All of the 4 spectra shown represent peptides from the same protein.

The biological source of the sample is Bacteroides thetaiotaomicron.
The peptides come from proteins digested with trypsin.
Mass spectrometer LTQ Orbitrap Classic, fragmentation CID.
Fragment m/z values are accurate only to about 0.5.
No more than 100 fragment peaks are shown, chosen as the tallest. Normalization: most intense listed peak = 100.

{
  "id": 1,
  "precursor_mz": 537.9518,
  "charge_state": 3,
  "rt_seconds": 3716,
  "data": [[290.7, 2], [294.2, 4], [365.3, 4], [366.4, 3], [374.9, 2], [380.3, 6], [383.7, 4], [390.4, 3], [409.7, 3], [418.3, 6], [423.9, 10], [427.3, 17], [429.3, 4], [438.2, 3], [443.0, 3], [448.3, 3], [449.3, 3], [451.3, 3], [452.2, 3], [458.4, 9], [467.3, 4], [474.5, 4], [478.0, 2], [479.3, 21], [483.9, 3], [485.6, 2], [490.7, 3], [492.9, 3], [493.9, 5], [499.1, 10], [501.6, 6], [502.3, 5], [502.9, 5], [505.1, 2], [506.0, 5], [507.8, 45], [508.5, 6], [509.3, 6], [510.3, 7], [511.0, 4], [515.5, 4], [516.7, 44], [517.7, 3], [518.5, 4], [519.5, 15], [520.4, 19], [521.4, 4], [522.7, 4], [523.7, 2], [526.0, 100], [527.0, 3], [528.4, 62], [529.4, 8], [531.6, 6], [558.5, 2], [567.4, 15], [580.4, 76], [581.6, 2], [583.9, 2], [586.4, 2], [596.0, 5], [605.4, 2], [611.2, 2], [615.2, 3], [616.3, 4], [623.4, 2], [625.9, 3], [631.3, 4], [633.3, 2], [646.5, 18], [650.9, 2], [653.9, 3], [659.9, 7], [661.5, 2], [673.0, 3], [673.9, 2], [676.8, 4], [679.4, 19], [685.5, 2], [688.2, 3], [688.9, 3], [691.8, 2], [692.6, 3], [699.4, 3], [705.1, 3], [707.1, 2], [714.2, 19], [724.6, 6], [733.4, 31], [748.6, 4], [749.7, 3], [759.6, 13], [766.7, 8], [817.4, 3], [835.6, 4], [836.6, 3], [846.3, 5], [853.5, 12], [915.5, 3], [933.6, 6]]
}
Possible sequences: {"KALDAFISSVTNAM(+15.99)K": 0.99}
Peak annotations: {"294.2": "y2", "365.3": "y3", "423.9": "b8 2+", "427.3": "y8 2+", "458.4": "b9-H2O 2+", "479.3": "y4", "507.8": "b10-H2O 2+", "516.7": "b10 2+", "567.4": "b11 2+", "580.4": "y5", "646.5": "b6", "679.4": "y6", "733.4": "b14 2+", "759.6": "b7", "853.5": "y8", "933.6": "b9"}

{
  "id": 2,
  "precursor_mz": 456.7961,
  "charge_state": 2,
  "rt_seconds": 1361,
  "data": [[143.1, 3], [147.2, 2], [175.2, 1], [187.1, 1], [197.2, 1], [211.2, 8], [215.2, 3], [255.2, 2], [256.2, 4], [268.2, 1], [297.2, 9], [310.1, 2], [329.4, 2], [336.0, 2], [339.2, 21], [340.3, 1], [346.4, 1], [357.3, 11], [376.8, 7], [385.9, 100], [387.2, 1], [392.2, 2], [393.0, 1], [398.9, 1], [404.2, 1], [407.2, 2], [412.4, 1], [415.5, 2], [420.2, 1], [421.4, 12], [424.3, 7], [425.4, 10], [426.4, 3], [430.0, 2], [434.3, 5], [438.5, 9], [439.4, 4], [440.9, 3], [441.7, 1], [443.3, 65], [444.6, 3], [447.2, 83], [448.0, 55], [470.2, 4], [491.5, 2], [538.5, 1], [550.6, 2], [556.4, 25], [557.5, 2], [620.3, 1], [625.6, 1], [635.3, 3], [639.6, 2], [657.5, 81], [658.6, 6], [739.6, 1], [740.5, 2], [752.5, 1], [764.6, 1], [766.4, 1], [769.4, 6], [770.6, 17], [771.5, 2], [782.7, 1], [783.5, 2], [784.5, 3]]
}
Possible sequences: {"AAITIPAKK": 0.99}
Peak annotations: {"143.1": "b2", "147.2": "y1", "256.2": "b3", "339.2": "b4-H2O", "357.3": "b4", "385.9": "y7 2+", "421.4": "y8 2+", "443.3": "y4", "470.2": "b5", "556.4": "y5", "557.5": "y5 13C", "657.5": "y6", "658.6": "y6 13C", "770.6": "y7", "771.5": "y7 13C"}

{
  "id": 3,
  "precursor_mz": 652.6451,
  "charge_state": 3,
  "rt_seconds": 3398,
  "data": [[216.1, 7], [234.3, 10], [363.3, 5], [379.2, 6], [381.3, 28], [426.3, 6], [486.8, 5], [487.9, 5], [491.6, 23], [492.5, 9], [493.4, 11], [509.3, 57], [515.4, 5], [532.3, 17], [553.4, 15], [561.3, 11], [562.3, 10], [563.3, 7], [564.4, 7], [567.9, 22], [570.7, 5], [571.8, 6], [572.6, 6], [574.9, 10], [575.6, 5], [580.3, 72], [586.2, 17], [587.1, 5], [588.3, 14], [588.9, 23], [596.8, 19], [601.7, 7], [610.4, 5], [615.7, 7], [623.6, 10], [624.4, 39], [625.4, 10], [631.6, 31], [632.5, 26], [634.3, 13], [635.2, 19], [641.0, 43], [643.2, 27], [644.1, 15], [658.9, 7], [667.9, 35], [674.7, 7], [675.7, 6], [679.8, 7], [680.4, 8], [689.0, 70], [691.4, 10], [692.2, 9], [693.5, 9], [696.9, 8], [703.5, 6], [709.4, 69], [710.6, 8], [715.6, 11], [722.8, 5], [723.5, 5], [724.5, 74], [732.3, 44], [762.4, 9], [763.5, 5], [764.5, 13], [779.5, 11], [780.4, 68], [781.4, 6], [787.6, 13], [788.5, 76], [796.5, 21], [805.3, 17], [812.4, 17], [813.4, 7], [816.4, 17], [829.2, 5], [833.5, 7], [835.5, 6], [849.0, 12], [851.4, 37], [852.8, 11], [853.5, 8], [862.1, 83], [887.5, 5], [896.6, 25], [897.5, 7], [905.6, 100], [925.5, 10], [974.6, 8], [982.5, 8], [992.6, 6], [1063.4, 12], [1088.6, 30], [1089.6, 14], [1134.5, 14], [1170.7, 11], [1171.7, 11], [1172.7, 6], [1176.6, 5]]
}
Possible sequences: {"MNKSELISAMAAEAQM(+15.99)SK": 0.99}
Peak annotations: {"216.1": "y2-H2O", "234.3": "y2", "363.3": "y3-H2O", "381.3": "y3", "426.3": "y8 2+", "487.9": "b9 2+", "491.6": "y9 2+", "509.3": "y4", "553.4": "b10 2+", "580.3": "y5", "588.9": "b11 2+", "624.4": "b12 2+", "689.0": "b13 2+", "691.4": "y6-H2O", "703.5": "b6", "709.4": "y6", "710.6": "y6 13C", "715.6": "b14-H2O 2+", "724.5": "b14 2+", "762.4": "y7-H2O", "779.5": "b15-H2O 2+", "780.4": "y7", "781.4": "y7 13C", "788.5": "b15 2+", "816.4": "b7", "833.5": "y8-H2O", "851.4": "y8", "862.1": "b16 2+", "896.6": "b17-H2O 2+", "905.6": "b17 2+", "974.6": "b9", "982.5": "y9", "1176.6": "b11"}

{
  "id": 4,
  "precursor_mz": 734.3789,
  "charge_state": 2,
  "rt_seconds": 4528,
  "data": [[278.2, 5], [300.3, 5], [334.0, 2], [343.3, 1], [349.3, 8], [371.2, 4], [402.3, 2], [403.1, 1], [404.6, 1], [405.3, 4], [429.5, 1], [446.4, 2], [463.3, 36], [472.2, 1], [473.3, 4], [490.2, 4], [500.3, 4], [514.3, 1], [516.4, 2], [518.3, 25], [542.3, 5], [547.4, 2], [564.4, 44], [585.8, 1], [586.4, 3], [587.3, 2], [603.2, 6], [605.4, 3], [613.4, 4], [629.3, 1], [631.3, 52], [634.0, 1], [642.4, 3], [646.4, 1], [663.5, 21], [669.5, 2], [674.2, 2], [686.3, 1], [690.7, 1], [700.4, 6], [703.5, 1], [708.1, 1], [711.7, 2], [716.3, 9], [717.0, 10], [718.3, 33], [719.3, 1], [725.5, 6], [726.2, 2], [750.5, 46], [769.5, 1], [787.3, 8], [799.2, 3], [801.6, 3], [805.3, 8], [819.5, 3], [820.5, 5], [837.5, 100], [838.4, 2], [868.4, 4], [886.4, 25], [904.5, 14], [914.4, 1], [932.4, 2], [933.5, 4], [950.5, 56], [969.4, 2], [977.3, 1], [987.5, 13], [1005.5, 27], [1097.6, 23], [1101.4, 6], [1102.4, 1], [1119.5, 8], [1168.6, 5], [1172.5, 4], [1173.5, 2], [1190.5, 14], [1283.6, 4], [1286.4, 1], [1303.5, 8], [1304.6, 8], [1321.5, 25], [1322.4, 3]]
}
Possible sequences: {"ALDAFISSVTNAMK": 0.99}
Peak annotations: {"278.2": "y2", "300.3": "b3", "349.3": "y3", "371.2": "b4", "463.3": "y4", "490.2": "a5", "500.3": "b5-H2O", "518.3": "b5", "564.4": "y5", "603.2": "a6", "613.4": "b6-H2O", "631.3": "b6", "642.4": "y12 2+", "663.5": "y6", "700.4": "b7-H2O", "718.3": "b7", "719.3": "b7 13C", "725.5": "precursor-H2O 2+", "750.5": "y7", "787.3": "b8-H2O", "805.3": "b8", "819.5": "y8-H2O", "820.5": "y8-NH3", "837.5": "y8", "838.4": "y8 13C", "886.4": "b9-H2O", "904.5": "b9", "933.5": "y9-NH3", "950.5": "y9", "987.5": "b10-H2O", "1005.5": "b10", "1097.6": "y10", "1101.4": "b11-H2O", "1102.4": "b11-H2O 13C", "1119.5": "b11", "1168.6": "y11", "1172.5": "b12-H2O", "1190.5": "b12", "1283.6": "y12", "1303.5": "b13-H2O", "1304.6": "b13-H2O 13C", "1321.5": "b13", "1322.4": "b13 13C"}

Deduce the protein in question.
DNA-binding protein HU-beta (hupB, A0A0P0EZV0).

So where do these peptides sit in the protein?
MNKSELISAMAAEAQMSK (1-18), KALDAFISSVTNAMK (23-37), ALDAFISSVTNAMK (24-37), AAITIPAKK (67-75).

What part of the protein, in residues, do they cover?
Coverage by residue: 42 of 90 (47%).